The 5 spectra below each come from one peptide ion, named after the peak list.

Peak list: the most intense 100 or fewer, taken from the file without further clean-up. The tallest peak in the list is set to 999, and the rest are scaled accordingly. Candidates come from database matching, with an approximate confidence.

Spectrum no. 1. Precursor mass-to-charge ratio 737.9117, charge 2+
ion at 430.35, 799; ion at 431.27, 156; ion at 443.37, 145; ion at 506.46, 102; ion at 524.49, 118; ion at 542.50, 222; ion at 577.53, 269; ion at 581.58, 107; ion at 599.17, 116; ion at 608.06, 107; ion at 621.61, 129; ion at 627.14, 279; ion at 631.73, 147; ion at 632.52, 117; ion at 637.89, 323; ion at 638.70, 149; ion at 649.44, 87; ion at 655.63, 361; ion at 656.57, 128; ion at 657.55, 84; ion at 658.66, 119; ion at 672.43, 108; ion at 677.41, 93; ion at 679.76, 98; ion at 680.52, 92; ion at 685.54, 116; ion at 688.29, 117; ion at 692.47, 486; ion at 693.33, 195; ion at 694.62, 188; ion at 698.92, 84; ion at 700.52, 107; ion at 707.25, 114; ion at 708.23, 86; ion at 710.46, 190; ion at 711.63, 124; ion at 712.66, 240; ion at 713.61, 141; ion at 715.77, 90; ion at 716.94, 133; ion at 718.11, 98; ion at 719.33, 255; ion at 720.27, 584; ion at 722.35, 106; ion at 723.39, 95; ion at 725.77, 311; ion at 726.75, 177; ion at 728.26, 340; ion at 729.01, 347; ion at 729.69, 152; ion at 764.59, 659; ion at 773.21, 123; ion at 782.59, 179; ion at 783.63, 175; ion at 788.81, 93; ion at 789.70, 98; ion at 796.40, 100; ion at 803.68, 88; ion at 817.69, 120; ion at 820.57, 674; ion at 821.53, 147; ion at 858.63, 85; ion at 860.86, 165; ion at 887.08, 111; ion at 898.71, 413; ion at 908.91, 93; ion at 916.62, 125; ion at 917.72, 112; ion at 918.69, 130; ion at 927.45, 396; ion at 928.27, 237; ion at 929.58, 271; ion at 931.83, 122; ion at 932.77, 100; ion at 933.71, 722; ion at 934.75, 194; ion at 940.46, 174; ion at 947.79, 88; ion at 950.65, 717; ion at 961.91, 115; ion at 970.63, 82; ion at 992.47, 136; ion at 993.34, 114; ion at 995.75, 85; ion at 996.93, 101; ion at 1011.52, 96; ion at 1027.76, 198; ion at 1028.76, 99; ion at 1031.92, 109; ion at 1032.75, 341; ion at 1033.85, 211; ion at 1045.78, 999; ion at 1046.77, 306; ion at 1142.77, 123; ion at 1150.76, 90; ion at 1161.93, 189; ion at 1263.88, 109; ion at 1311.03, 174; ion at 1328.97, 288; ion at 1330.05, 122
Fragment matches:
m/z 430.35: y4
m/z 577.53: y5
m/z 692.47: y6
m/z 820.57: y7
m/z 933.71: y8
m/z 1032.75: y9
m/z 1161.93: y10
m/z 694.62: y12^2
m/z 443.37: b4
m/z 542.50: b5
m/z 655.63: b6
m/z 898.71: b8
m/z 1045.78: b9
m/z 1142.77: b10
m/z 1328.97: b12
m/z 916.62: y8-NH3
m/z 524.49: b5-H2O
m/z 1027.76: b9-H2O
m/z 729.01: parent-H2O^2
m/z 431.27: y4 M+1
m/z 656.57: b6 M+1
m/z 693.33: y6 M+1
m/z 821.53: y7 M+1
m/z 934.75: y8 M+1
m/z 1033.85: y9 M+1
m/z 1046.77: b9 M+1
m/z 1330.05: b12 M+1
Top candidate: SLIEVLQDFPSVK, 99%
Calculated mass: 1473.8079 Da
Explained intensity: 42%
Observed mass: 1473.809 Da
Residues whose order the peaks leave open: S11-V12

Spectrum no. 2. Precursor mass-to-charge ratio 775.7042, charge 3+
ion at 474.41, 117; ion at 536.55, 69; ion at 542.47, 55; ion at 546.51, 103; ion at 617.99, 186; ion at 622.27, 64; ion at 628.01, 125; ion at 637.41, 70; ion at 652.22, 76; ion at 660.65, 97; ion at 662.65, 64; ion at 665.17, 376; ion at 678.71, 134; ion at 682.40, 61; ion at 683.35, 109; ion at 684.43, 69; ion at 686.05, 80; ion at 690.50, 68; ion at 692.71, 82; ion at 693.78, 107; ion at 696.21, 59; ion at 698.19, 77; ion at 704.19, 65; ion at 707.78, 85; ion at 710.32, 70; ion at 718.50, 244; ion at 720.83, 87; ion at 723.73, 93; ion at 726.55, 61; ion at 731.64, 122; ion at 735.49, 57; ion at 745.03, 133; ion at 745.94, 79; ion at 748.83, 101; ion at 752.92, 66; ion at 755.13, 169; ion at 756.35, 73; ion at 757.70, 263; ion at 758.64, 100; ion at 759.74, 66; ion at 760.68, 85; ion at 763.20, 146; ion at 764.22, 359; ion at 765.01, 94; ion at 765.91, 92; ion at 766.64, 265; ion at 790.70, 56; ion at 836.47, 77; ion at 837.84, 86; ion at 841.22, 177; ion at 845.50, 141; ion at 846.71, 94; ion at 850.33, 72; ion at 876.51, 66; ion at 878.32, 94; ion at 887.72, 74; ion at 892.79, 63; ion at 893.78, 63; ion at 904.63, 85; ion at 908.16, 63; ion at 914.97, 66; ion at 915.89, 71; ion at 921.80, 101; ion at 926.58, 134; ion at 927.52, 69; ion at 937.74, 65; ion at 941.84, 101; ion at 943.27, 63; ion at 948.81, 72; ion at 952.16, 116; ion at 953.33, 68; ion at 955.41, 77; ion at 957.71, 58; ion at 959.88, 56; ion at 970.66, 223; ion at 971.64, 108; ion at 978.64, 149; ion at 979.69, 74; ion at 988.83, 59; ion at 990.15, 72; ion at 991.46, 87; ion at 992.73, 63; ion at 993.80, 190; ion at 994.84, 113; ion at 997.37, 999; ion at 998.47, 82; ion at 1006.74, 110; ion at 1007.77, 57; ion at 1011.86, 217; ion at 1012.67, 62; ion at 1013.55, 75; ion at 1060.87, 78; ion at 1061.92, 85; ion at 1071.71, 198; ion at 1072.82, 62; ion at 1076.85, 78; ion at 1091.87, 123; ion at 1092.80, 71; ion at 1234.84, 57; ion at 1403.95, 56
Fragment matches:
m/z 474.41: y4
m/z 637.41: y5
m/z 766.64: y6
m/z 970.66: y8
m/z 1071.71: y9
m/z 1234.84: y10
m/z 617.99: y10^2
m/z 952.16: y17^2
m/z 921.80: b9
m/z 978.64: b10
m/z 1091.87: b11
m/z 546.51: b11^2
m/z 628.01: b12^2
m/z 678.71: b13^2
m/z 926.58: b17^2
m/z 1011.86: b19^2 or y18-H2O^2
m/z 971.64: y8 M+1
m/z 979.69: b10 M+1
m/z 1072.82: y9 M+1
m/z 1092.80: b11 M+1
Top candidate: DGLHWGAIAGLYTGM[+15.9949]EYGIER, 99%
Calculated mass: 2324.0896 Da
Explained intensity: 24%
Species: Selaginella moellendorffii
Observed mass: 2324.091 Da
Residues whose order the peaks leave open: D1-H4, W5-A9, G14-M15, G18-R21

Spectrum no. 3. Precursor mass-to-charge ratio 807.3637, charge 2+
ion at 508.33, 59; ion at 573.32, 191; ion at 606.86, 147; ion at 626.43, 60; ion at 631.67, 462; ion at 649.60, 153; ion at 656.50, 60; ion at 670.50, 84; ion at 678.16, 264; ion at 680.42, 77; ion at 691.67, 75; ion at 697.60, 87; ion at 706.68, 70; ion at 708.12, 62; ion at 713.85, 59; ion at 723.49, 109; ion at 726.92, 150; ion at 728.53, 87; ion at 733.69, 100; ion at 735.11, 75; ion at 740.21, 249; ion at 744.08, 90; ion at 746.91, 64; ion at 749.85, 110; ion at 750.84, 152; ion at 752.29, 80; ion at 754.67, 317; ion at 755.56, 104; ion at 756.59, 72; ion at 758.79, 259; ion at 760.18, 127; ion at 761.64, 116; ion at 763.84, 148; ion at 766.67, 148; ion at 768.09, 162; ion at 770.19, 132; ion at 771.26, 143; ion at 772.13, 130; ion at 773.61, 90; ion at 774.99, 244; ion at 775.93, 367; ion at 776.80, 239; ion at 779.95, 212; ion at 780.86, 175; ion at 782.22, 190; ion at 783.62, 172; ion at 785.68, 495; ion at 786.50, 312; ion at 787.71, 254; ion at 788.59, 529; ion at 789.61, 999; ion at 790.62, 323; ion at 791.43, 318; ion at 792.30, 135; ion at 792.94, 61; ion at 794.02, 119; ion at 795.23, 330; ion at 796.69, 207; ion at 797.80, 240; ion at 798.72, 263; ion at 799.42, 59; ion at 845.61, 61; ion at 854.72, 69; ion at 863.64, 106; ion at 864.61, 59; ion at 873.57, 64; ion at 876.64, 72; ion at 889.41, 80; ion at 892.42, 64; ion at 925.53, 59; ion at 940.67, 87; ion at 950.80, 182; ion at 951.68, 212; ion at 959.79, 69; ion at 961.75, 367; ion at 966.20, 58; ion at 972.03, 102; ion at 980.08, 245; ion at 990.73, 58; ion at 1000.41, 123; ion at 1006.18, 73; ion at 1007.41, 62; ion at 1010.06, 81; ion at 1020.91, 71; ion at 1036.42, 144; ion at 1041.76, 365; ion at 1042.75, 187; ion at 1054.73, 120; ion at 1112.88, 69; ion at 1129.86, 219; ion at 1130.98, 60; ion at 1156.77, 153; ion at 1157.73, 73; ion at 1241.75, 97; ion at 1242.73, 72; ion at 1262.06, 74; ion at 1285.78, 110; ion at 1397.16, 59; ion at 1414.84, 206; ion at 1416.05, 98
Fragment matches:
m/z 760.18: y6
m/z 873.57: y7
m/z 1041.76: y9
m/z 573.32: b5
m/z 1042.75: y9 M+1
Top candidate: AQEEDPALEEEPEK, 90%
Calculated mass: 1612.7104 Da
Explained intensity: 6%
Species: Selaginella moellendorffii
Observed mass: 1612.713 Da
Residues whose order the peaks leave open: A1-D5, P6-A7, E9-K14

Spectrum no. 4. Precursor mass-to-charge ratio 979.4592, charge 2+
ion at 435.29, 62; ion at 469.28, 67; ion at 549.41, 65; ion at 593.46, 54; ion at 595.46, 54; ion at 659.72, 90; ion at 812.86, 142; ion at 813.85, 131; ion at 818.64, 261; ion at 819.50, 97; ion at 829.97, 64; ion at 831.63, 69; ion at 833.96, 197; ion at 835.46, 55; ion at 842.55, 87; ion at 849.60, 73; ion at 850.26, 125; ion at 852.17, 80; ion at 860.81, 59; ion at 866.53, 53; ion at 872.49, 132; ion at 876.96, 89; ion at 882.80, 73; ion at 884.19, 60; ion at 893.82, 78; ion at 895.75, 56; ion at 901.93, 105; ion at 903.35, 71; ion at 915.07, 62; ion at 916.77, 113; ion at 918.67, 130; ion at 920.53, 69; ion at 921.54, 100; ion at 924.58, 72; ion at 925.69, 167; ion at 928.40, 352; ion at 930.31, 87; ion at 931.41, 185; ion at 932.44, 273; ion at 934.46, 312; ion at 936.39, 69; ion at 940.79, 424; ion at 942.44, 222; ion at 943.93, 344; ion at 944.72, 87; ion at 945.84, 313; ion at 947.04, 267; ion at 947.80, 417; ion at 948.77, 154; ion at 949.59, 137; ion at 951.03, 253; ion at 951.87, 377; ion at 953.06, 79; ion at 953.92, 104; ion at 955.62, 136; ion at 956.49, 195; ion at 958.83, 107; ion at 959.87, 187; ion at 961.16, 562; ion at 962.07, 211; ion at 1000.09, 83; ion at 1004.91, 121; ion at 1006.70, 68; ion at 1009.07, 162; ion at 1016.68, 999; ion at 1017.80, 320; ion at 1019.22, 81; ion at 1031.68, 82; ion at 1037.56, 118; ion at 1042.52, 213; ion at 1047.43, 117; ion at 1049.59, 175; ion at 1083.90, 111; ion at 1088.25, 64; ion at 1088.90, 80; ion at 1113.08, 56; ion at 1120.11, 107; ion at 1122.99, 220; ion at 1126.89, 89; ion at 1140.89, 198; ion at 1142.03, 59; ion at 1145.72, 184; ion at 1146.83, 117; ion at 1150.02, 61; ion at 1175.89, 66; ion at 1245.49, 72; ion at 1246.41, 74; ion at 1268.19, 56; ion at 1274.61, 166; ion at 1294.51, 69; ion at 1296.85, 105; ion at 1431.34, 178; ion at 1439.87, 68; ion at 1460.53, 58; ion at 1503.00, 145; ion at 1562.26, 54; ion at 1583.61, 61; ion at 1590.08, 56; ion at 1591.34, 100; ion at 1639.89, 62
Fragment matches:
m/z 593.46: y5
m/z 818.64: y7
m/z 1016.68: y9
m/z 1145.72: y10
m/z 1503.00: y13
m/z 1590.08: y14
m/z 895.75: y16^2
m/z 943.93: y17^2
m/z 942.44: b9
m/z 924.58: b9-H2O
m/z 819.50: y7 M+1
m/z 1017.80: y9 M+1
m/z 1146.83: y10 M+1
Top candidate: APAESQTQEPTPQTSETR, 90%
Calculated mass: 1956.9025 Da
Explained intensity: 20%
Species: Selaginella moellendorffii
Observed mass: 1956.904 Da
Residues whose order the peaks leave open: A3-E4, Q6-Q8, P10-T11, P12-Q13, T14-R18

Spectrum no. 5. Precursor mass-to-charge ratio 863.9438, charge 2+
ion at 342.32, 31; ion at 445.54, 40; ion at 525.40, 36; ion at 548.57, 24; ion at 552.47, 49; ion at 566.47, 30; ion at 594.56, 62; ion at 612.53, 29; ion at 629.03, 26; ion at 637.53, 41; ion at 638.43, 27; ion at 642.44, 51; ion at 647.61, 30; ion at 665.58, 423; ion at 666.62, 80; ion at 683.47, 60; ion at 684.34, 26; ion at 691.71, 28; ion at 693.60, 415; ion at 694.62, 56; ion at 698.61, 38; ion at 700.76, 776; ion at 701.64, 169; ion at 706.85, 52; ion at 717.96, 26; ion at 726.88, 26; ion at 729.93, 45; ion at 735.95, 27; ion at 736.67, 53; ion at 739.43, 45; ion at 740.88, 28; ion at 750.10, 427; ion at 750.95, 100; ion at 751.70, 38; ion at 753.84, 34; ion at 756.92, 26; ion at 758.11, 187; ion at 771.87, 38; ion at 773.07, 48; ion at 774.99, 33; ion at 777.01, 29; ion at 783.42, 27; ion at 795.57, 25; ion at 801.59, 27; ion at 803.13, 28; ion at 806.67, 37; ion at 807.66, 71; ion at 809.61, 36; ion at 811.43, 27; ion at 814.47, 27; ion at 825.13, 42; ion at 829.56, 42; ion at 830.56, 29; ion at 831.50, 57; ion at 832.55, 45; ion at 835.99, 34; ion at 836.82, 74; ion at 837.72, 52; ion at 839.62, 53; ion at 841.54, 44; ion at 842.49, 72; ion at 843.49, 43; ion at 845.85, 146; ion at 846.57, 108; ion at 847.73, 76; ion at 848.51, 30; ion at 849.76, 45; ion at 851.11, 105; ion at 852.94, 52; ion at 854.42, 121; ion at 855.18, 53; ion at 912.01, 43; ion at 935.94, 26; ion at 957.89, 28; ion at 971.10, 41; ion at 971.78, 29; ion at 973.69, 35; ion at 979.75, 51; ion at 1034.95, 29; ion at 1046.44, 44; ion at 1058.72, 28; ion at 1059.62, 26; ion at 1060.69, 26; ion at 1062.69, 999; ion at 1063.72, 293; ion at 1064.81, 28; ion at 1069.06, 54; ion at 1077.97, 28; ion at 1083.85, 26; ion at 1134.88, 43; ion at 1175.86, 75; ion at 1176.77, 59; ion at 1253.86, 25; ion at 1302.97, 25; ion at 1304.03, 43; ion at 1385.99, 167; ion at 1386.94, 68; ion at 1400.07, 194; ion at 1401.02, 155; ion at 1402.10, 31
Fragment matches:
m/z 637.53: y6
m/z 1062.69: y11
m/z 1175.86: y12
m/z 1385.99: y14
m/z 693.60: y14^2
m/z 758.11: y15^2
m/z 342.32: b3
m/z 552.47: b5
m/z 665.58: b6
m/z 647.61: b6-H2O
m/z 666.62: b6 M+1
m/z 1063.72: y11 M+1
m/z 1176.77: y12 M+1
m/z 1386.94: y14 M+1
Top candidate: LVEPLIPEAAGSSDSNK, 85%
Calculated mass: 1725.8785 Da
Explained intensity: 36%
Observed mass: 1725.873 Da
Residues whose order the peaks leave open: L1-V2, P4-L5, P7-G11, S12-K17

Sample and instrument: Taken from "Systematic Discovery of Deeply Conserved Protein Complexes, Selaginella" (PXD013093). The material is from Selaginella moellendorffii. Co-fractionation mass spectrometry of a native protein extract from the spike moss Selaginella moellendorffii to discover conserved protein complexes. One extract from green tissue was separated by size exclusion chromatography and by a triple-column ion exchange series, and each fraction was analysed by LC-MS/MS. The digest was prepared with trypsin. Data acquired on Orbitrap Fusion Lumos. Expect fragment mass errors of up to 0.5 m/z.